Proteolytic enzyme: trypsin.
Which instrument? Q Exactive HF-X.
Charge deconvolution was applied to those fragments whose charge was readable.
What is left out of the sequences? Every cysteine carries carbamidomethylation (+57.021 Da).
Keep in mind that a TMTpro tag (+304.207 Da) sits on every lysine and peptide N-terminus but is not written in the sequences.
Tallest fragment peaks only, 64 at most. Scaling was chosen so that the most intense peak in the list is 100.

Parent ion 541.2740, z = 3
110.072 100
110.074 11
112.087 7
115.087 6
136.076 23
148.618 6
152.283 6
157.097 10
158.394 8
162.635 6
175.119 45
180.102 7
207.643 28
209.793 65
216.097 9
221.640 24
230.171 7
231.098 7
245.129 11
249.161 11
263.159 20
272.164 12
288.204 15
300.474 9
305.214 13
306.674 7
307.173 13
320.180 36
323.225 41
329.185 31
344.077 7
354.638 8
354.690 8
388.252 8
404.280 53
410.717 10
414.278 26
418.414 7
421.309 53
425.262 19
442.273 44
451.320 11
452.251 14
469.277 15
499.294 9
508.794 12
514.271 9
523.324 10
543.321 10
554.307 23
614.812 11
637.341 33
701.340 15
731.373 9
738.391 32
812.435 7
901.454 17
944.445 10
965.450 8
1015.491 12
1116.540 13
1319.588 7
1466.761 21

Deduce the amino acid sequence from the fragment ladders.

Taking the precursor at m/z 541.2740 with its charge of 3+, we get a neutral mass of 1620.800 Da.

y ladder, starting at 19.018 for water plus a proton, read from the C-terminus:
y1 175.119: +156.101 = R
y2 288.204: +113.085 = L/I
y3 425.262: +137.058 = H
y4 554.307: +129.045 = E
y5 701.340: +147.033 = M(+15.99)
y7 965.450: +264.110 = possibly T + Y (order not shown)
Between the last y ion and the whole peptide (MH+): 656.36 = an open gap

Starting from a proton (1.007), the b series reads from the N-terminus:
b1 442.273: +441.266 = H with the terminal +304.21
b2 543.321: +101.048 = T

Across the two ladders, b 543.321 to the complement of y 965.450: 114.04 = N

That gives HTN<gap 264.110>M[Oxidation]EHLR; these steps do not settle the rest. Mass does not tell L from I, so L stands for either.

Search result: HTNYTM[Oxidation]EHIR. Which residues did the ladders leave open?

Gap 264.110 -> YT (264.111)
Total: 1620.800 Da calculated, 1620.800 Da from the precursor.

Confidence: confident, 99%
Identified fragments:
Imm-H 110.072
Imm-R-NH3 112.087
Imm-Y 136.076
y1+ 175.119
int TN 216.097
b1++ 221.640
b2-H2O++ 263.159
b2++ 272.164
y2+ 288.204
intact tag 305.214
b3-H2O++ 320.180
b3++ 329.185
b4++ 410.717
a1+ 414.278
y3+ 425.262
b1+ 442.273
b2+ 543.321
y4+ 554.307
y5-CH4SO+ 637.341
y5+ 701.340
y6-CH4SO+ 738.391
y7-CH4SO+ 901.454
y7+ 965.450
y8-CH4SO+ 1015.491
y9-CH4SO+ 1116.540